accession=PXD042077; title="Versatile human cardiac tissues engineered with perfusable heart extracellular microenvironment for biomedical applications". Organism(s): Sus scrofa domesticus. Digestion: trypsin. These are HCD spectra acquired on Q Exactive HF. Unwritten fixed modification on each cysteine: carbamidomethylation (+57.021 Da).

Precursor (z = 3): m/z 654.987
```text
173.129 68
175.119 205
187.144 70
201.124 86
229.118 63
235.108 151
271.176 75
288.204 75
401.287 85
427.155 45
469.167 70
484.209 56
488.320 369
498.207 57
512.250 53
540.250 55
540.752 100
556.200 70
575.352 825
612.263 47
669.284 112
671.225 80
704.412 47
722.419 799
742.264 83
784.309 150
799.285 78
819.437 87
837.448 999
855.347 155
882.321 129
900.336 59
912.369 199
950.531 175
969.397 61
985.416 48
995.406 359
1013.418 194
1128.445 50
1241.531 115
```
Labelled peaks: 175.119 y1 | 288.204 y2 | 401.287 y3 | 488.320 y4 | 575.352 y5 | 722.419 y6 | 837.448 y7 | 950.531 y8 | 201.124 b2 | 669.284 b6 | 784.309 b7 | 855.347 b8 | 912.369 b9 | 1013.418 b10 | 1241.531 b12 | 271.176 y2-NH3 | 704.412 y6-H2O | 819.437 y7-H2O | 995.406 b10-H2O | 498.207 b10-H2O++ | 612.263 b12-H2O++ | 173.129 a2 | 985.416 a10 | 229.118 int(LD) | 235.108 int(FS) | 427.155 int(SDSH) | 469.167 int(DSHE)
Top candidate: ISDSHEDAGTLDFSSLLR
Certainty: 0.99
Modified residues: none
Observed mass: 1961.939 Da
Order taken from the database: I1-S2, D3-E6